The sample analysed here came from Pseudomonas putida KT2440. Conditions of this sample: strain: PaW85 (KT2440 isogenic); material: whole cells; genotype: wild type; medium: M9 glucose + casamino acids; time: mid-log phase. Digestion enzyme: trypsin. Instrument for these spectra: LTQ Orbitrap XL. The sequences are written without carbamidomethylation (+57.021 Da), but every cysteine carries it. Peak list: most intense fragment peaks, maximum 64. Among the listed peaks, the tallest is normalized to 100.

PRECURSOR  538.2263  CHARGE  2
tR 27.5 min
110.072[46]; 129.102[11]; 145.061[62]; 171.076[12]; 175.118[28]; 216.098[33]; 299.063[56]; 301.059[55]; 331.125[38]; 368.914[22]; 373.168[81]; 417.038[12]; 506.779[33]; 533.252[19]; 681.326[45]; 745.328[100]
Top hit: SGADPDM(+15.99)NPR
ID confidence: secure
Calculated mass: 1074.4400 Da | Precursor error: -1.8 ppm | Backbone bonds with an ion: 5 of 9 | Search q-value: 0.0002 | Species: Pseudomonas putida | Measured neutral mass: 1074.438 Da | Stretches of unproven order: S1-G2, P5-D6, M7-P9
Assigned peaks:
110.072[46] none; 129.102[11] none; 145.061[62] b2; 171.076[12] none; 175.118[28] y1; 216.098[33] b3; 299.063[56] none; 301.059[55] none; 331.125[38] b4; 368.914[22] none; 373.168[81] y6^2; 417.038[12] none; 506.779[33] none; 533.252[19] y4; 681.326[45] none; 745.328[100] y6